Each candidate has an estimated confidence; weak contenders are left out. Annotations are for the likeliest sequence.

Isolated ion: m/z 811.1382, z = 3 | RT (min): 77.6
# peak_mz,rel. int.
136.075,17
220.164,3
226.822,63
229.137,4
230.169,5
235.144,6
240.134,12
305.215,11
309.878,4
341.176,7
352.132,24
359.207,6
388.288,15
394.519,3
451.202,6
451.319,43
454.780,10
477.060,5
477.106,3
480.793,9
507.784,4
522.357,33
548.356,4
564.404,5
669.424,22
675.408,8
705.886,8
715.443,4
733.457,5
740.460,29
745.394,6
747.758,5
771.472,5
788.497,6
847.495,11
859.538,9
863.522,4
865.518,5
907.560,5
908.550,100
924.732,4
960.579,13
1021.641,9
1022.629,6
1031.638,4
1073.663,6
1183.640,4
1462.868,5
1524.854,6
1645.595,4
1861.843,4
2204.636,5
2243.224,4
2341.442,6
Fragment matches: 136.08 is immonium Y; 240.13 is internal PAA; 305.22 is intact tag; 352.13 is b3; 451.20 is b4; 451.32 is y1; 454.78 is y6^2; 522.36 is y2; 669.42 is y3; 675.41 is internal QK[+304.2071]N; 705.89 is b10^2; 740.46 is y4; 788.50 is internal QK[+304.2071]NL; 908.55 is y6; 1021.64 is y7; 1031.64 is y14-H2O^2; 1183.64 is b8
Candidates, best first:
#1 GMYVTAQK[+304.2071]NLLPAAFAK[+304.2071] (confidence 0.99)
Modifications: a TMTpro tag on K8 and a TMTpro tag on K17
Formula: C100[13C]14H185N23[15N]4O28S
Monoisotopic mass: 2430.3954 Da
Matched intensity: 56%
Bonds covered: 9 of 16
Precursor neutral mass: 2430.393 Da
Residues the ladder does not order: G1-Y3, T5-K8, N9-L10, P12-A13

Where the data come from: Digestion was done with trypsin. MS used: Orbitrap Fusion Lumos.